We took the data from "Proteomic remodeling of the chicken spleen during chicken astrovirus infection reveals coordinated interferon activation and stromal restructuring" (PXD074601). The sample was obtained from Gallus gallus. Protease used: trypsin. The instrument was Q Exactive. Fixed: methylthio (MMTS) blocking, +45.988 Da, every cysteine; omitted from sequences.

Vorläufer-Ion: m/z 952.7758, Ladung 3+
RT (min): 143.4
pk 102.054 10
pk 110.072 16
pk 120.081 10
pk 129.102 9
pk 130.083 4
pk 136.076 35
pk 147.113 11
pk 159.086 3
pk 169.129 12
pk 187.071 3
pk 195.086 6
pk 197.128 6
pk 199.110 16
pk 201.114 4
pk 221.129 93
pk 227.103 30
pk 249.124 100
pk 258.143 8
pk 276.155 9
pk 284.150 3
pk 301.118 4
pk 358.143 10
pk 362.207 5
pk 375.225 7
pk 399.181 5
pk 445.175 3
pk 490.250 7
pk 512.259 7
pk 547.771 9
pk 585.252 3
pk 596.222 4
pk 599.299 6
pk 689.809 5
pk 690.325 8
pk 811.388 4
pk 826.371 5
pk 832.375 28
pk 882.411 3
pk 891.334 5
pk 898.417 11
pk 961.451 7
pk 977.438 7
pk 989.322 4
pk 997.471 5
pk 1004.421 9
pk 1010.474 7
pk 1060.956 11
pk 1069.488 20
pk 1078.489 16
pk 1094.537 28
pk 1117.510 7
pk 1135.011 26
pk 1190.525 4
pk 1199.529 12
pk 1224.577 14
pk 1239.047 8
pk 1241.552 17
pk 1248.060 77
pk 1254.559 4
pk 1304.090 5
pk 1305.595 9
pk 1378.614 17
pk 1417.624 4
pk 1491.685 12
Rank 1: TFIPEMSETSEILHYTASEAEDVEK 0.99
Elemental formula: C124H190N28O47S; Calculated mass: 2855.3059 Da; Precursor error: -0.1 ppm; Explained intensity: 74%; Measured neutral mass: 2855.306 Da; Residues the ladder does not order: T1-F2, S7-E8, T9-I12, A17-E19, A20-E21
Assignments:
imm E: 102.054
imm H: 110.072
imm F: 120.081
y1-H2O+: 129.102
imm Y: 136.076
y1+: 147.113
a2+: 221.129
internal PE: 227.103
b2+: 249.124
y2-H2O+: 258.143
y2+: 276.155
internal PEM: 358.143
b3+: 362.207
y3+: 375.225
internal PEMS: 445.175
y4+: 490.250
y12++: 689.809
y6+: 690.325
y22+++: 832.375
y17++: 961.451
y9+: 977.438
b18-H2O++: 1010.474
y19++: 1069.488
y10+: 1078.489
y20++: 1135.011
y21-H2O++: 1190.525
y21++: 1199.529
y22-H2O++: 1239.047
y11+: 1241.552
y22++: 1248.060
y12+: 1378.614
y13+: 1491.685